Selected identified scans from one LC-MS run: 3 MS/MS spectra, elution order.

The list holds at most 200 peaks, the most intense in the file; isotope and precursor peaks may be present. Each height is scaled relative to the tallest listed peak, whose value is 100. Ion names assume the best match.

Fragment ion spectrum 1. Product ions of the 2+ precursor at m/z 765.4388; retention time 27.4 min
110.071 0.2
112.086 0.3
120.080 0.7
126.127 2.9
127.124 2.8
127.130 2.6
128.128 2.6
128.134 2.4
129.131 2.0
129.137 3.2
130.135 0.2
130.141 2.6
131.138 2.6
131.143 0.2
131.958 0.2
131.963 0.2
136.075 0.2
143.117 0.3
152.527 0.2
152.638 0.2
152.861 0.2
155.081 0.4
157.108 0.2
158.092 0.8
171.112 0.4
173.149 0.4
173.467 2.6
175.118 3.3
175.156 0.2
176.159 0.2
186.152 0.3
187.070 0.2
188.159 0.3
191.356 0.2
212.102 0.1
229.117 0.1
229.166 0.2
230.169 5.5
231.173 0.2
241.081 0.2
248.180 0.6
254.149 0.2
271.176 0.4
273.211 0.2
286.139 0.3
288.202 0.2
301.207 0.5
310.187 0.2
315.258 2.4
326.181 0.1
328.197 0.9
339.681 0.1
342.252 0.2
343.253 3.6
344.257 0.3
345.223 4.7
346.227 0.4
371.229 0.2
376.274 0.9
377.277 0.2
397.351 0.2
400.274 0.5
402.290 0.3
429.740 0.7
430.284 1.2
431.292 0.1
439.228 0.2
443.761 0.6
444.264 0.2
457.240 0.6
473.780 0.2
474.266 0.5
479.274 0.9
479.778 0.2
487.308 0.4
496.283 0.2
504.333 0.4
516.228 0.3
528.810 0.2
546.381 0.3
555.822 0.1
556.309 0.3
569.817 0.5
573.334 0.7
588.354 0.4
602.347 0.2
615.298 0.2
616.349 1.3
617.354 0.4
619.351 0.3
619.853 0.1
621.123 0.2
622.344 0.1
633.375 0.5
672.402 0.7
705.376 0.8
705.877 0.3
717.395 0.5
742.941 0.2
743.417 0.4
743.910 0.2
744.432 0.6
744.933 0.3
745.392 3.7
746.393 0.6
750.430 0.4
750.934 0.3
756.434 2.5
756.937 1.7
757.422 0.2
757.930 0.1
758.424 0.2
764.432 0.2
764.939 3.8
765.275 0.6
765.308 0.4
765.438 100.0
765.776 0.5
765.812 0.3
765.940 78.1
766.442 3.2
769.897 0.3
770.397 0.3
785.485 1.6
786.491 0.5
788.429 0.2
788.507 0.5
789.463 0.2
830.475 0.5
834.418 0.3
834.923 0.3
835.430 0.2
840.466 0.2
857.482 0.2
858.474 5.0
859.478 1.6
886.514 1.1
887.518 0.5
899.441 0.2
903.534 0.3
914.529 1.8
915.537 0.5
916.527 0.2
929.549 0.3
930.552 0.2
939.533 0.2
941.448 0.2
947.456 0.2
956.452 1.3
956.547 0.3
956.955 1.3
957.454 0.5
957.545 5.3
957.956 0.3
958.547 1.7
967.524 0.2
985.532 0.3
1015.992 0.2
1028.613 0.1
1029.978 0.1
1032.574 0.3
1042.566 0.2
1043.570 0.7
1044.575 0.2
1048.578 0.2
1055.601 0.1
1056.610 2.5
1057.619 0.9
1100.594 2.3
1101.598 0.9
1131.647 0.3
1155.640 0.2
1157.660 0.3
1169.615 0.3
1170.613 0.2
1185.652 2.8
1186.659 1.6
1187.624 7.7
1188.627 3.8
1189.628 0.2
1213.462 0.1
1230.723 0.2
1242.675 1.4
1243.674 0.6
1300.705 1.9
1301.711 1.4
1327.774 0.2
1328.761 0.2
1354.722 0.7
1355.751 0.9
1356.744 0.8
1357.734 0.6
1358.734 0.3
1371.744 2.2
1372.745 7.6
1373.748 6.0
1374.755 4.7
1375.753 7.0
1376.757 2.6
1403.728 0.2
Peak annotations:
- y(1)+ +R, 175.12
- y(2)+ +L, 288.20
- y(3)+ +G, 345.22
- y(4)+ +E, 474.27
- y(5)+ +V, 573.33
- y(6)+ +V, 672.40
- y(7)+ +L, 785.49
- y(8)+ +E, 914.53
- y(9)+ +E, 1043.57
- y(10)+ +G, 1100.59
- y(11)+ +S, 1187.62
- b(1)+ +[+229.1629]-L, 343.25
- b(2)+ +S, 430.28
- b(3)+ +G, 487.31
- b(4)+ +E, 616.35
- b(5)+ +E, 745.39
- b(6)+ +L, 858.47
- b(7)+ +V, 957.55
- b(8)+ +V, 1056.61
- b(9)+ +E, 1185.65
- b(10)+ +G, 1242.68
- b(11)+ +L, 1355.75
- y(1)-H2O+, 157.11
- y(1)-NH3+, 158.09
- y(2)-NH3+, 271.18
- y(3)-NH3+, 328.20
- y(4)-NH3+, 457.24
- y(5)-NH3+, 556.31
- y(11)-H2O+, 1169.62
- b(6)-H2O+, 840.47
- b(7)-H2O+, 939.53
- a(1)+, 315.26
- a(2)+, 402.29
- a(4)+, 588.35
- a(5)+, 717.40
- a(6)+, 830.48
- a(7)+, 929.55
- a(8)+, 1028.61
- a(9)+, 1157.66
- precursor-H2O++, 756.43
- precursor++, 765.44
- internal GL-CO, 143.12
- internal GL, 171.11
- internal GE, 187.07
- internal VE, 229.12
- internal VEG, 286.14
- imm(R-NH3), 112.09
- whole tag, 230.17
- tag reporter, 126.13
- tag reporter, 127.12
- tag reporter, 127.13
- tag reporter, 128.13
- tag reporter, 128.13
- tag reporter, 129.13
- tag reporter, 129.14
- tag reporter, 130.14
- tag reporter, 130.14
- tag reporter, 131.14
- tag reporter, 131.14
- whole tag isotope, 231.17
- b(1)+ isotope, 344.26
- y(3)+ isotope, 346.23
- b(2)+ isotope, 431.29
- b(4)+ isotope, 617.35
- b(5)+ isotope, 746.39
- precursor-H2O++ isotope, 756.94
- precursor++ isotope, 765.94
- precursor++ 2nd isotope, 766.44
- y(7)+ isotope, 786.49
- b(6)+ isotope, 859.48
- y(8)+ isotope, 915.54
- a(7)+ isotope, 930.55
- b(7)+ isotope, 958.55
- y(9)+ isotope, 1044.58
- b(8)+ isotope, 1057.62
- y(10)+ isotope, 1101.60
- y(11)-H2O+ isotope, 1170.61
- b(9)+ isotope, 1186.66
- y(11)+ isotope, 1188.63
- y(11)+ 2nd isotope, 1189.63
- b(10)+ isotope, 1243.67
- b(11)+ isotope, 1356.74
Likeliest peptide: [+229.1629]-LSGEELVVEGLR
Certainty: 0.99

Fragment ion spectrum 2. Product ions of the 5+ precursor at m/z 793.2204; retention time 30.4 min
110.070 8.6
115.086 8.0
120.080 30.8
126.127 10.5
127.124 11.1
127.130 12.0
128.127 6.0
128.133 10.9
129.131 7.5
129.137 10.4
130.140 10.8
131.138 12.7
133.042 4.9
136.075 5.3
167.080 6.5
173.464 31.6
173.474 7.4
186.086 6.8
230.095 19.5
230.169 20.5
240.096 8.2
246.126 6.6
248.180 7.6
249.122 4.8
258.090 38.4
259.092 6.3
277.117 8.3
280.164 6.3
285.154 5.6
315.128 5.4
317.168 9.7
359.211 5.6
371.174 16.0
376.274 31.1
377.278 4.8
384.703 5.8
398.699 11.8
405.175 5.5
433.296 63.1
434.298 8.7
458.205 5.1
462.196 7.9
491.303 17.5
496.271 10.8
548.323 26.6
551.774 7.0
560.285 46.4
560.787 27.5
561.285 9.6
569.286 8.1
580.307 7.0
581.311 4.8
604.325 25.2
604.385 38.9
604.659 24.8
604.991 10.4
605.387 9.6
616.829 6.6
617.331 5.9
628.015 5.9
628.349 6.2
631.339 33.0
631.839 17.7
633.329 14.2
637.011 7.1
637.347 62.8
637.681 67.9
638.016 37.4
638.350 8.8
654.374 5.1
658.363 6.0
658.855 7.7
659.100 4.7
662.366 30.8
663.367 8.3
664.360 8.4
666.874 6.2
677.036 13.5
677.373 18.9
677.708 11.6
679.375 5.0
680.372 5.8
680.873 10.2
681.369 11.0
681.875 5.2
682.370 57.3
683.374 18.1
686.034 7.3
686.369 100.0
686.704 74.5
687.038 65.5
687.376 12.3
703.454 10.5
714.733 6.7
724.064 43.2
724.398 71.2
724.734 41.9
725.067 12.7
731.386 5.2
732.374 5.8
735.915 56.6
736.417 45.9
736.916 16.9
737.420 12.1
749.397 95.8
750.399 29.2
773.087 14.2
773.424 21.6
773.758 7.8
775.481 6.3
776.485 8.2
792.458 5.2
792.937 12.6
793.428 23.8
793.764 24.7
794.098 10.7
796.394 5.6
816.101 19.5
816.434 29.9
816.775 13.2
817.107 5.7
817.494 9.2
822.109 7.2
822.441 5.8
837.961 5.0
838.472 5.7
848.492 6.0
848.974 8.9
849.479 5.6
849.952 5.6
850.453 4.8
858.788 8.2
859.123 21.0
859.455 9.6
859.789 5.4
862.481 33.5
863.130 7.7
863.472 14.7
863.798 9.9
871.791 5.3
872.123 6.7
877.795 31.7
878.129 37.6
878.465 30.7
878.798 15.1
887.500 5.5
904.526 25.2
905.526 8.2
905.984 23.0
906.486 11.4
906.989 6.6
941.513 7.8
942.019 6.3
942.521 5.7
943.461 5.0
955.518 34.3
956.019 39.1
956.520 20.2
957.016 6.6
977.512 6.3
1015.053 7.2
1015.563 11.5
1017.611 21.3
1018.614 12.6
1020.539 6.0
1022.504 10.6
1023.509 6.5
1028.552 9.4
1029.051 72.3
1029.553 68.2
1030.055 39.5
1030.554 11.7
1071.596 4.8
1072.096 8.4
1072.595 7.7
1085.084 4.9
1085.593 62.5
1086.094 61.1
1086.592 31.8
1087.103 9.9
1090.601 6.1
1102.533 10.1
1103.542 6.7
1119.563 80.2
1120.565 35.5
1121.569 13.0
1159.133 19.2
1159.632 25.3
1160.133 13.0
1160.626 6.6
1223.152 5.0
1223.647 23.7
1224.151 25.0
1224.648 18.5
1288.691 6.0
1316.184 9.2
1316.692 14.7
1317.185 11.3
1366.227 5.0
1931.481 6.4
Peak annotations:
- y(1)+ +K[+229.1629], 376.27
- y(2)+ +G, 433.30
- y(3)+ +D, 548.32
- y(4)+ +N, 662.37
- y(5)+ +S, 749.40
- y(6)+ +I, 862.48
- y(7)+ +C[+57.0215], 1022.50
- y(8)+ +P, 1119.56
- y(8)++, 560.29
- y(9)++ +L, 616.83
- b(1)+ +[+229.1629]-E, 359.21
- b(2)+ +H, 496.27
- b(3)+ +H, 633.33
- b(3)++, 317.17
- b(4)+ +Y, 796.39
- b(4)++, 398.70
- b(5)+ +F, 943.46
- b(8)++ +GLK[+229.1629], 735.92
- b(11)++ +PEN, 905.98
- b(11)+++, 604.33
- b(12)++ +V, 955.52
- b(12)+++, 637.35
- b(13)++ +F, 1029.05
- b(13)+++, 686.37
- b(14)++ +I, 1085.59
- b(14)+++, 724.06
- b(15)++ +F, 1159.13
- b(15)+++, 773.09
- b(16)++ +E, 1223.65
- b(16)+++, 816.10
- b(17)+++ +Q, 858.79
- b(18)++ +G, 1316.18
- b(18)+++, 877.80
- y(5)-H2O+, 731.39
- y(5)-NH3+, 732.37
- y(8)-NH3+, 1102.53
- y(8)-NH3++, 551.77
- b(13)-NH3++, 1020.54
- internal QG, 186.09
- internal PC[+57.0215]-CO, 230.10
- internal FE-CO, 249.12
- internal PC[+57.0215], 258.09
- internal FE, 277.12
- internal QGV, 285.15
- internal EQG, 315.13
- internal LPC[+57.0215], 371.17
- internal FEQ, 405.18
- internal PC[+57.0215]IS, 458.21
- internal FEQG, 462.20
- imm(H), 110.07
- imm(F), 120.08
- imm(C(cam)), 133.04
- imm(Y), 136.08
- whole tag, 230.17
- tag reporter, 126.13
- tag reporter, 127.12
- tag reporter, 127.13
- tag reporter, 128.13
- tag reporter, 128.13
- tag reporter, 129.13
- tag reporter, 129.14
- tag reporter, 130.14
- tag reporter, 131.14
- internal PC[+57.0215] isotope, 259.09
- y(1)+ isotope, 377.28
- y(2)+ isotope, 434.30
- y(8)++ isotope, 560.79
- y(8)++ 2nd isotope, 561.29
- b(11)+++ isotope, 604.66
- b(11)+++ 2nd isotope, 604.99
- y(9)++ isotope, 617.33
- b(12)+++ isotope, 637.68
- b(12)+++ 2nd isotope, 638.02
- b(12)+++ 3rd isotope, 638.35
- y(4)+ isotope, 663.37
- b(13)+++ isotope, 686.70
- b(13)+++ 2nd isotope, 687.04
- b(13)+++ 3rd isotope, 687.38
- b(14)+++ isotope, 724.40
- b(14)+++ 2nd isotope, 724.73
- b(14)+++ 3rd isotope, 725.07
- b(8)++ isotope, 736.42
- b(8)++ 2nd isotope, 736.92
- b(8)++ 3rd isotope, 737.42
- y(5)+ isotope, 750.40
- b(15)+++ isotope, 773.42
- b(15)+++ 2nd isotope, 773.76
- b(16)+++ isotope, 816.43
- b(16)+++ 2nd isotope, 816.78
- b(16)+++ 3rd isotope, 817.11
- b(17)+++ isotope, 859.12
- b(17)+++ 2nd isotope, 859.46
- b(17)+++ 3rd isotope, 859.79
- b(18)+++ isotope, 878.13
- b(18)+++ 2nd isotope, 878.47
- b(18)+++ 3rd isotope, 878.80
- b(11)++ isotope, 906.49
- b(11)++ 2nd isotope, 906.99
- b(12)++ isotope, 956.02
- b(12)++ 2nd isotope, 956.52
- b(12)++ 3rd isotope, 957.02
- y(7)+ isotope, 1023.51
- b(13)++ isotope, 1029.55
- b(13)++ 2nd isotope, 1030.06
- b(13)++ 3rd isotope, 1030.55
- b(14)++ isotope, 1086.09
- b(14)++ 2nd isotope, 1086.59
- b(14)++ 3rd isotope, 1087.10
- y(8)-NH3+ isotope, 1103.54
- y(8)+ isotope, 1120.57
- y(8)+ 2nd isotope, 1121.57
- b(15)++ isotope, 1159.63
- b(15)++ 2nd isotope, 1160.13
- b(15)++ 3rd isotope, 1160.63
- b(16)++ isotope, 1224.15
- b(16)++ 2nd isotope, 1224.65
- b(18)++ isotope, 1316.69
- b(18)++ 2nd isotope, 1317.19
Likeliest peptide: [+229.1629]-EHHYFGLK[+229.1629]PENVFIFEQGVLPC[+57.0215]ISNDGK[+229.1629]
Certainty: 0.99

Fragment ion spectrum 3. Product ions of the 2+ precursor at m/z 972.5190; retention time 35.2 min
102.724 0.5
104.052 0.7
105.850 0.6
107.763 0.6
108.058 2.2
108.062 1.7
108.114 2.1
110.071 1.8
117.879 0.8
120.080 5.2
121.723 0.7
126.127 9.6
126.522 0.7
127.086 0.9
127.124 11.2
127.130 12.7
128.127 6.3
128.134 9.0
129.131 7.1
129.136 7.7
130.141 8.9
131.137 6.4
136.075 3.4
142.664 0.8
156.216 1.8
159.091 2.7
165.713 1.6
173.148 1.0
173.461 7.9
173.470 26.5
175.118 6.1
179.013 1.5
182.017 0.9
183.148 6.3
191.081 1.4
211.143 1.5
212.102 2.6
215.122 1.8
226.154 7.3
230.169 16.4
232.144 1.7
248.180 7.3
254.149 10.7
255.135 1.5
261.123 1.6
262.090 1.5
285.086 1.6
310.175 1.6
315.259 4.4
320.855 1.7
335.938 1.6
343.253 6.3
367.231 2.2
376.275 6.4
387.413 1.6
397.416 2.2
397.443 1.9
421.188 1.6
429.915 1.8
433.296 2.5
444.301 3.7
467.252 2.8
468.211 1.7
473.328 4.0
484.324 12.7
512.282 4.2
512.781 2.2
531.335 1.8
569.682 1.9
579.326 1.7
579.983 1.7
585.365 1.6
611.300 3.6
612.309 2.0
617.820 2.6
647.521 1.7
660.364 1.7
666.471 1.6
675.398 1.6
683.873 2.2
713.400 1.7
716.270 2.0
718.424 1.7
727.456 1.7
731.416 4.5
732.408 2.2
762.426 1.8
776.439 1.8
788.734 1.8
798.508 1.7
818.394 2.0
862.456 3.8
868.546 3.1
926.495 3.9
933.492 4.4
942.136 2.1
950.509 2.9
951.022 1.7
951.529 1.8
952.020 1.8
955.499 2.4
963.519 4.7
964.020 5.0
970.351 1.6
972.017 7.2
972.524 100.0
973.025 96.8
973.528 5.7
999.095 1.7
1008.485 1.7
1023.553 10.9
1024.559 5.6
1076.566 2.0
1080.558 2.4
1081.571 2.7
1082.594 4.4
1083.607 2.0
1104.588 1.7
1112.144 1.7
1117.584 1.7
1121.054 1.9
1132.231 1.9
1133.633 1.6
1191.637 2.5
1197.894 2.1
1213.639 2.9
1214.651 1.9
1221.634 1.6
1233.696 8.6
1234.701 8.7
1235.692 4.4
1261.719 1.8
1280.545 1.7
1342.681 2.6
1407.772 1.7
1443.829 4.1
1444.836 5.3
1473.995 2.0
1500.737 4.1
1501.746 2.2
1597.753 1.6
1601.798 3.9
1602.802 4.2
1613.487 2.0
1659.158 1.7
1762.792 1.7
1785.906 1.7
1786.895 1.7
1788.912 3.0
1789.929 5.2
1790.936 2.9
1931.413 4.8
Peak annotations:
- y(1)+ +R, 175.12
- y(5)+, 579.33
- y(10)+, 1082.59
- y(11)+ +M, 1213.64
- y(12)+ +E, 1342.68
- y(14)+ +SA, 1500.74
- y(15)+ +T, 1601.80
- b(1)+ +[+229.1629]-L, 343.25
- b(2)+ +T, 444.30
- b(3)+ +S, 531.34
- b(5)+ +AE, 731.42
- b(6)+ +M, 862.46
- b(7)+ +A, 933.49
- b(8)+ +F, 1080.56
- b(5)-H2O+, 713.40
- a(1)+, 315.26
- precursor-H2O++, 963.52
- precursor++, 972.52
- imm(M), 104.05
- imm(F), 120.08
- imm(Y), 136.08
- whole tag, 230.17
- tag reporter, 126.13
- tag reporter, 127.12
- tag reporter, 127.13
- tag reporter, 128.13
- tag reporter, 128.13
- tag reporter, 129.13
- tag reporter, 129.14
- tag reporter, 130.14
- tag reporter, 131.14
- precursor-H2O++ isotope, 964.02
- precursor++ isotope, 973.03
- precursor++ 2nd isotope, 973.53
- b(8)+ isotope, 1081.57
- y(11)+ isotope, 1214.65
- y(14)+ isotope, 1501.75
- y(15)+ isotope, 1602.80
Likeliest peptide: [+229.1629]-LTSAEMAFTALGYAIR
Certainty: 0.90

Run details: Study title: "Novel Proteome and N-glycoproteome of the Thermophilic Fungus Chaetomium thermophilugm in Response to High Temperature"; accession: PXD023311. The sample was sourced from Thermochaetoides thermophila. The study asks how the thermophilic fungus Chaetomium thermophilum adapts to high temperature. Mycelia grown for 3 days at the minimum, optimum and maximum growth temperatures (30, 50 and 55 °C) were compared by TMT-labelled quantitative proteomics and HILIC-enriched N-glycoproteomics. Recorded for this sample: strain: CGMCC 3.17990; material: mycelium; medium: CCM medium; time: 3 days growth; temperature: 30, 50 and 55 °C mixed in one TMT set; fraction: 11. Enzyme used for proteolysis: trypsin. The instrument in this experiment was Q Exactive Plus; ions were fragmented by HCD.